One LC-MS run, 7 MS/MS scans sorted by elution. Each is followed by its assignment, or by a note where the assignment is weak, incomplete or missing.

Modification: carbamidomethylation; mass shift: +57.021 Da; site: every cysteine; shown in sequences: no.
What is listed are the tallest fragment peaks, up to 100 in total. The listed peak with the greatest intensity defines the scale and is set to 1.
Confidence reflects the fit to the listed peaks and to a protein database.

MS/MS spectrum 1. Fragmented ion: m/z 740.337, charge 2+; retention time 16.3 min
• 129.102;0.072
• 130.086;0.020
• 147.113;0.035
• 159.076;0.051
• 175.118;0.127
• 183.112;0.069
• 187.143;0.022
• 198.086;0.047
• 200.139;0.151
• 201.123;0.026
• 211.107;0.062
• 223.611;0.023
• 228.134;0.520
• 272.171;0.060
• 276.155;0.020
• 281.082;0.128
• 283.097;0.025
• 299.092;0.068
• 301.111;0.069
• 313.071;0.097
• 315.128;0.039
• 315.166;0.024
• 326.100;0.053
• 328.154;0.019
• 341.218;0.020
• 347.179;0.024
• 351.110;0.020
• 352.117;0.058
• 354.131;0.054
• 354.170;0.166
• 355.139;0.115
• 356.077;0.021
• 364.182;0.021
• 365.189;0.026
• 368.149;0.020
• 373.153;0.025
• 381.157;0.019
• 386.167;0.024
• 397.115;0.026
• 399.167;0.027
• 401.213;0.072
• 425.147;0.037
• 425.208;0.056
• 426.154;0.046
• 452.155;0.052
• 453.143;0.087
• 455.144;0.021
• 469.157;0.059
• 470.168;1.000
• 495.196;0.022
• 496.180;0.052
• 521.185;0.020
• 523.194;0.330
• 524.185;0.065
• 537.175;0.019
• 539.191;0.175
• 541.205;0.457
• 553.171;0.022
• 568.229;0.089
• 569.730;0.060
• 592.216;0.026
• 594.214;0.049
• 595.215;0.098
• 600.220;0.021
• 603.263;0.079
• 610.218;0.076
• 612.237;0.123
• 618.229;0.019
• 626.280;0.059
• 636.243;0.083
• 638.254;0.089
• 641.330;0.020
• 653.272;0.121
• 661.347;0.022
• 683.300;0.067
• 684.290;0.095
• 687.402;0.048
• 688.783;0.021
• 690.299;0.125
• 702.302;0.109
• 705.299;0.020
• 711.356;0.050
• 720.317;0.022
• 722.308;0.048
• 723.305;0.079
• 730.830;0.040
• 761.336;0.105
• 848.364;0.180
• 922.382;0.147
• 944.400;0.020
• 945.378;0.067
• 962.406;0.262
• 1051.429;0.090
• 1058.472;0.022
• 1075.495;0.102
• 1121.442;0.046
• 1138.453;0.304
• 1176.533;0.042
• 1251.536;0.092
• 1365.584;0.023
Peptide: ASGSTLNSASGNCPR isolated at M+1 (confidence 0.99)
Organism: Mus musculus
Order not fixed by the main ion series: A1-S2, G3-S4, G11-C13
Peak annotations: 159.076 [b2] | 175.118 [y1] | 198.086 [b3-H2O] | 272.171 [y2] | 386.167 [b5-H2O] | 603.263 [y5] | 690.299 [y6] | 730.830 [prec-H2O++] | 761.336 [y7] | 848.364 [y8] | 944.400 [y9-H2O] | 945.378 [y9-NH3] | 962.406 [y9] | 1058.472 [y10-NH3] | 1075.495 [y10] | 1176.533 [y11]

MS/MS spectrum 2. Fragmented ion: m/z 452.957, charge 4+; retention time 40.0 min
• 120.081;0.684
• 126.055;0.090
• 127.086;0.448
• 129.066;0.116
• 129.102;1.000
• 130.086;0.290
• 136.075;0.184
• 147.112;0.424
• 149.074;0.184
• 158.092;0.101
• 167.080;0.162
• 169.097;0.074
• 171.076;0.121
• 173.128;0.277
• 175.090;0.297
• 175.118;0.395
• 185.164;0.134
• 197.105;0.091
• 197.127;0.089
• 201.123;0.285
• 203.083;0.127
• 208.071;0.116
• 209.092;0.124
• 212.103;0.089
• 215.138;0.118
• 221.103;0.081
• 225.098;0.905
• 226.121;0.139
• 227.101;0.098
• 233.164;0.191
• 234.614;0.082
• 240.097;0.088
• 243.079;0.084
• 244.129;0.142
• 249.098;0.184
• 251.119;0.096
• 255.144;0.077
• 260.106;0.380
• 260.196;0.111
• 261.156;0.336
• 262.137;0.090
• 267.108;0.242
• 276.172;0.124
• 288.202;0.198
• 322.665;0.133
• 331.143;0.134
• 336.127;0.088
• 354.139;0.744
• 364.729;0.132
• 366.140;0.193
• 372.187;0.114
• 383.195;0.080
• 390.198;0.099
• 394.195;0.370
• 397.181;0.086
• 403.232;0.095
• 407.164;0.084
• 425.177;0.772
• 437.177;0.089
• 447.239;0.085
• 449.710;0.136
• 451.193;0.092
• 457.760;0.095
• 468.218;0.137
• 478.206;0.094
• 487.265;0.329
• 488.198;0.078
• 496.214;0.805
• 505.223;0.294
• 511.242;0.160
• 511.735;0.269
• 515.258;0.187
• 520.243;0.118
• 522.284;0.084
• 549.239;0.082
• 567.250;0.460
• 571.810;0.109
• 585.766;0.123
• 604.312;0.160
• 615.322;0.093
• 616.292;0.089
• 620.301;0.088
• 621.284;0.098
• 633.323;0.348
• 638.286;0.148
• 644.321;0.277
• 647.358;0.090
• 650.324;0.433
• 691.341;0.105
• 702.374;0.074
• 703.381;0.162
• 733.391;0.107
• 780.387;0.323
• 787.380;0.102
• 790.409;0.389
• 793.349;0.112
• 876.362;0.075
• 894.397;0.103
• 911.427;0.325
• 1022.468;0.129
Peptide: SHEAAAAMQMFKDENK isolated at M+1 (confidence 0.99)
Organism: Mus musculus
Order not fixed by the main ion series: S1-H2
Peak annotations: 120.081 [immonium F] | 129.102 [y1-H2O] | 130.086 [y1-NH3] | 147.112 [y1] | 175.090 [int AM-CO] | 197.105 [a2] | 203.083 [int AM] | 225.098 [b2] | 244.129 [y2-NH3] | 249.098 [int HE-H2O] | 260.106 [int MQ] | 261.156 [y2] | 267.108 [int HE] | 276.172 [int FK] | 331.143 [int AMQ] | 336.127 [b3-H2O] | 354.139 [b3] | 372.187 [y3-H2O] | 390.198 [y3] | 397.181 [a4] | 407.164 [b4-H2O] | 425.177 [b4] | 468.218 [a5] | 478.206 [b5-H2O] | 488.198 [y4-NH3] | 496.214 [b5] | 505.223 [y4] | 511.242 [y8-H2O++] | 511.735 [y8-NH3++] | 520.243 [y8++] | 549.239 [b6-H2O] | 567.250 [b6] | 585.766 [y9++] | 616.292 [y5-NH3] | 621.284 [y10++] | 633.323 [y5] | 638.286 [b7] | 780.387 [y6] | 894.397 [y7-NH3] | 911.427 [y7]

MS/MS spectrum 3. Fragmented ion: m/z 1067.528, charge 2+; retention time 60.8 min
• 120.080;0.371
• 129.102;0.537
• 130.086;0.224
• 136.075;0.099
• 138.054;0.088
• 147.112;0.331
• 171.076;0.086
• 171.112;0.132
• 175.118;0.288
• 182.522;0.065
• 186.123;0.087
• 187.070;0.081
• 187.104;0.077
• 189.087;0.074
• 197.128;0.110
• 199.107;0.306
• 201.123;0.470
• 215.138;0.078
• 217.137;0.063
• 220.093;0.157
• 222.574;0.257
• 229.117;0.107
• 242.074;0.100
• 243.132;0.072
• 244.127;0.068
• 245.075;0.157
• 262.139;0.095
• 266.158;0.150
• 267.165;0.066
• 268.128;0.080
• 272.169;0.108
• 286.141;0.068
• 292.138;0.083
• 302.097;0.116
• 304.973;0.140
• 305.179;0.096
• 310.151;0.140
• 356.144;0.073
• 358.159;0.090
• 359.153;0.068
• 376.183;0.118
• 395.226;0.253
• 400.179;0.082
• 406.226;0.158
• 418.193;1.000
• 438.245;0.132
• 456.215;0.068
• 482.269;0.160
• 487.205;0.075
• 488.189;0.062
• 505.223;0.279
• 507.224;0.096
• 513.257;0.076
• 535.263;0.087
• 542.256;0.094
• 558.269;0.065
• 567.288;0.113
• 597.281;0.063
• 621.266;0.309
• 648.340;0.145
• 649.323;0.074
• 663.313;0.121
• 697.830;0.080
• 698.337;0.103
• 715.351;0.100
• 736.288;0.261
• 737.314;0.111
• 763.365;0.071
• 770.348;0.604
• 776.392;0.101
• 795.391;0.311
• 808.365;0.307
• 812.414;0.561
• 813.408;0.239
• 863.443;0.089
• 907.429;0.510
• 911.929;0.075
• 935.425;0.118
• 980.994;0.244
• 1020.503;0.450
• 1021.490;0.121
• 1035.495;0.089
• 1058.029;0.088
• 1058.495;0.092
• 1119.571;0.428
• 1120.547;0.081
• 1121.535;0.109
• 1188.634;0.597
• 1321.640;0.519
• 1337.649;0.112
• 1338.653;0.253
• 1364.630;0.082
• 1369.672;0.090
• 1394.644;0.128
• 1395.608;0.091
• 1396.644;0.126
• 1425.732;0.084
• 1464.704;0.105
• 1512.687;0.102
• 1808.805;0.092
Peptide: ATHKEEVTELMSQIETSAK isolated at M+2 (confidence 0.99)
Organism: Mus musculus
Order not fixed by the main ion series: A1-H3, E6-V7, T8-E9, L10-M11, S12-I14, S17-A18
Peak annotations: 129.102 [y1-H2O] | 130.086 [y1-NH3] | 147.112 [y1] | 201.123 [y2-NH3] | 292.138 [b3-H2O] | 305.179 [y3] | 310.151 [b3] | 406.226 [y4] | 438.245 [b4] | 513.257 [b9++] | 535.263 [y5] | 567.288 [b5] | 795.391 [b7] | 863.443 [y8] | 1058.029 [prec-NH3++] | 1120.547 [b10-H2O] | 1121.535 [b10-NH3] | 1337.649 [y12] | 1338.653 [b12-H2O]

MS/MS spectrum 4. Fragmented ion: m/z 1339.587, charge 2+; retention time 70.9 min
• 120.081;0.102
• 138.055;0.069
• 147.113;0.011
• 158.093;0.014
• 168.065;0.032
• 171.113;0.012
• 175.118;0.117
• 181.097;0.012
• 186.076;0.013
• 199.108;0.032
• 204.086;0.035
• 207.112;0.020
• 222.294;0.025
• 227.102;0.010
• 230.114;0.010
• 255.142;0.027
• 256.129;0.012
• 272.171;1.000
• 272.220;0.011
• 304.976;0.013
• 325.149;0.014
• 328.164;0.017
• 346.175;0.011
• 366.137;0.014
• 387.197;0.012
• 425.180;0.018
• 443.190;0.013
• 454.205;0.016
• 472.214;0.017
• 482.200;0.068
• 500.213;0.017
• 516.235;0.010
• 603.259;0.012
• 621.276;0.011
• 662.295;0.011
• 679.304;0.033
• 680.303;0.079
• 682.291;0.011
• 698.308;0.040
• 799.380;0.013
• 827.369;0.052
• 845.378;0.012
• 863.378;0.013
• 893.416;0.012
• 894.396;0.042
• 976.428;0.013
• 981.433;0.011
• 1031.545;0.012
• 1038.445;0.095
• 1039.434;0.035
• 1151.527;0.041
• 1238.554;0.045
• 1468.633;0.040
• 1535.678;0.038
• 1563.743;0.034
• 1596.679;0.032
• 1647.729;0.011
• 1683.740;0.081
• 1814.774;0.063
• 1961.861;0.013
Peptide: EPFSGPTFMSQETSLGSSQYEDPR isolated at M+1 (confidence 0.99)
Organism: Mus musculus
Order not fixed by the main ion series: E1-P2, F3-T7, S10-Q11, E12-T13, S18-Q19
Peak annotations: 120.081 [immonium F] | 158.093 [y1-NH3] | 171.113 [int LG] | 175.118 [y1] | 199.108 [a2] | 227.102 [b2] | 255.142 [y2-NH3] | 256.129 [int GPT] | 272.171 [y2] | 346.175 [a3] | 387.197 [y3] | 443.190 [b4-H2O] | 500.213 [b5-H2O] | 516.235 [y4] | 679.304 [y5] | 680.303 [y5 13C] | 698.308 [b7-H2O] | 845.378 [b8-H2O] | 863.378 [b8] | 894.396 [y7] | 976.428 [b9-H2O] | 981.433 [y8] | 1038.445 [y9] | 1151.527 [y10] | 1238.554 [y11] | 1468.633 [y13] | 1683.740 [y15] | 1814.774 [y16] | 1961.861 [y17]

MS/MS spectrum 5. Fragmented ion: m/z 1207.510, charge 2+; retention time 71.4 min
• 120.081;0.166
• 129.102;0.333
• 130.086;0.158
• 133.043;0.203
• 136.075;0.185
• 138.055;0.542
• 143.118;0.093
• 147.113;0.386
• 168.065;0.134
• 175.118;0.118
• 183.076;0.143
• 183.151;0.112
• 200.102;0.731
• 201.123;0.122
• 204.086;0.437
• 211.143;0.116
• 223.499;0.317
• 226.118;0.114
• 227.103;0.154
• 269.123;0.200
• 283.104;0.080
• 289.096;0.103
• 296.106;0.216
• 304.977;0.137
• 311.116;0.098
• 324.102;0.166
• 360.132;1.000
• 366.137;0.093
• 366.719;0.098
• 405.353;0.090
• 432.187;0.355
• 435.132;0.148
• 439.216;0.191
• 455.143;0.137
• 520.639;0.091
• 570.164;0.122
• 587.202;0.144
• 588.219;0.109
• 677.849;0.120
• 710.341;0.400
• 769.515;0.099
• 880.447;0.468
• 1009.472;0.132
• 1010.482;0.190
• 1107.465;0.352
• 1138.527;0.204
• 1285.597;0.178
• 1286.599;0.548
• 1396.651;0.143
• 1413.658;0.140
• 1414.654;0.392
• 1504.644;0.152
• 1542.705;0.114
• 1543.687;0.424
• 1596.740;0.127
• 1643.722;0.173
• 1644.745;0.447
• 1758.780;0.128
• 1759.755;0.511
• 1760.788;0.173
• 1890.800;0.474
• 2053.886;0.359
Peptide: AQCYMDTEQ[Deamidated]FEEAVRDYEK isolated at M+1 (confidence 0.65); AQCYMDTEQFEEAVRDYEK isolated at M+2 (confidence 0.25)
A deamidated peptide is hard to tell from a heavier isotope of the unmodified one.
Organism: Mus musculus
Peak annotations (best match): 120.081 [immonium F] | 129.102 [y1-H2O] | 130.086 [y1-NH3] | 133.043 [immonium C(cam)] | 136.075 [immonium Y] | 147.113 [y1] | 183.076 [b2-NH3] | 200.102 [b2] | 289.096 [int QC] | 296.106 [int CY-CO] | 324.102 [int CY] | 360.132 [b3] | 439.216 [y3] | 455.143 [int CYM] | 570.164 [int CYMD] | 710.341 [y5] | 880.447 [y7] | 1107.465 [y17++] | 1138.527 [y9] | 1285.597 [y10] | 1286.599 [y10 13C] | 1396.651 [y11-H2O] | 1414.654 [y11] | 1543.687 [y12] | 1644.745 [y13] | 1759.755 [y14] | 1890.800 [y15] | 2053.886 [y16]

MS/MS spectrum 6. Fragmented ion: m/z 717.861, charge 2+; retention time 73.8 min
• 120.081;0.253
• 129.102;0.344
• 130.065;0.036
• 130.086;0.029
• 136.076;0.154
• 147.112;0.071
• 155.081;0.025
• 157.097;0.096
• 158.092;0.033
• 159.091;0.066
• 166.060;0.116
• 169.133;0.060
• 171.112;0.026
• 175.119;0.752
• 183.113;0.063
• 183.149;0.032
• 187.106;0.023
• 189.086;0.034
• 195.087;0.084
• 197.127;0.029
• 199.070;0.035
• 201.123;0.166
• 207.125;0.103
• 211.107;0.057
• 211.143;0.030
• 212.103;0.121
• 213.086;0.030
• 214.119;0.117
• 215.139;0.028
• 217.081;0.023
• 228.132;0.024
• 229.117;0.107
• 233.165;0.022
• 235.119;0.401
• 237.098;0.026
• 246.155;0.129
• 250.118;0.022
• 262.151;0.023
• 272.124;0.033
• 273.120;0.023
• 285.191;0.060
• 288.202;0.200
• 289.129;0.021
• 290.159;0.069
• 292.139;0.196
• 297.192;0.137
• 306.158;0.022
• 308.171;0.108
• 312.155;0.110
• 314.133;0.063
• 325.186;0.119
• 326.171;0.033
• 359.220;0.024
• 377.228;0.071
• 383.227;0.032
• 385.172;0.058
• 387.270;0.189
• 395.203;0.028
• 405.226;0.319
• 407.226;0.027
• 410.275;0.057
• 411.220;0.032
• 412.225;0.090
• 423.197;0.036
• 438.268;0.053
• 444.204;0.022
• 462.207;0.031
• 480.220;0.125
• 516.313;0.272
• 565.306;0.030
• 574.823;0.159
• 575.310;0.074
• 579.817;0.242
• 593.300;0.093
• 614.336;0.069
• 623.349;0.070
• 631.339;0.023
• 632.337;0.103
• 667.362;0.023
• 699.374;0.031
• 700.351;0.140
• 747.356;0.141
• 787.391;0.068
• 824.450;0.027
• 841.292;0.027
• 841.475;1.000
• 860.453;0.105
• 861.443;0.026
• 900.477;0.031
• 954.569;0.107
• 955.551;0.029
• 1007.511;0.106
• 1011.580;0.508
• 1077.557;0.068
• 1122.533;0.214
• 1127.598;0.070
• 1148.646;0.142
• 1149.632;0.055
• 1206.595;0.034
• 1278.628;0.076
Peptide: GVGVDFIDQELSR (confidence 0.99)
Organism: Mus musculus
Order not fixed by the main ion series: G1-V2, Q9-L11
Peak annotations: 120.081 [immonium F] | 129.102 [a2] | 157.097 [b2] | 158.092 [y1-NH3] | 175.119 [y1] | 214.119 [b3] | 262.151 [y2] | 272.124 [int GVD] | 614.336 [y5-H2O] | 632.337 [y5] | 747.356 [y6] | 860.453 [y7] | 1007.511 [y8] | 1122.533 [y9] | 1278.628 [y11]

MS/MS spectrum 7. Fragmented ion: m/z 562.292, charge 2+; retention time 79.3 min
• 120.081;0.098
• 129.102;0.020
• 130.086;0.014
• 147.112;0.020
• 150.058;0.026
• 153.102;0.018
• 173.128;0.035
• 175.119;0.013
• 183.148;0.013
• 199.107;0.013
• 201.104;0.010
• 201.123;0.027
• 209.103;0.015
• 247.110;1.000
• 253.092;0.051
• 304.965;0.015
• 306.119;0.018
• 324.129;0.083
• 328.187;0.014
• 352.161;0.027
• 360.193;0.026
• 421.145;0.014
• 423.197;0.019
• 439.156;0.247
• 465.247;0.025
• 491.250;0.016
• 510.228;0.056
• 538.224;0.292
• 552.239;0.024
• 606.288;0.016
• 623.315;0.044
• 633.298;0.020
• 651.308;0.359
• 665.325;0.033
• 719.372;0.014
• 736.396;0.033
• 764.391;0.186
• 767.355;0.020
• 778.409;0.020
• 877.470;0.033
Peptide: DAHDVLLLPM (confidence 0.99)
Organism: Mus musculus
Order not fixed by the main ion series: D1-H3
Peak annotations: 150.058 [y1] | 209.103 [int AH] | 247.110 [y2] | 253.092 [int HD] | 306.119 [b3-H2O] | 324.129 [b3] | 328.187 [int DVL] | 352.161 [int HDV] | 360.193 [y3] | 421.145 [b4-H2O] | 423.197 [int AHDV] | 439.156 [b4] | 465.247 [int HDVL] | 510.228 [a5] | 538.224 [b5] | 623.315 [a6] | 633.298 [b6-H2O] | 651.308 [b6] | 736.396 [a7] | 764.391 [b7] | 877.470 [b8]

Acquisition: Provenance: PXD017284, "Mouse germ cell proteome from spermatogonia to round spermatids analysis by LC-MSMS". Sample organism: Mus musculus. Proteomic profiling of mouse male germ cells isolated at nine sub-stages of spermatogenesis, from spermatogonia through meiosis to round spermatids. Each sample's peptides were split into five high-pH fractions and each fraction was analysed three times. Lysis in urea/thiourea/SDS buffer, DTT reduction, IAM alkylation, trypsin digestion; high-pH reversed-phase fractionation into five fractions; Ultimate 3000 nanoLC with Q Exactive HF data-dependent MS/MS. The sample: material: male germ cells; time: round spermatids; fraction: fraction 1. Proteins were cut into peptides with trypsin. Which instrument and fragmentation? Q Exactive HF and HCD.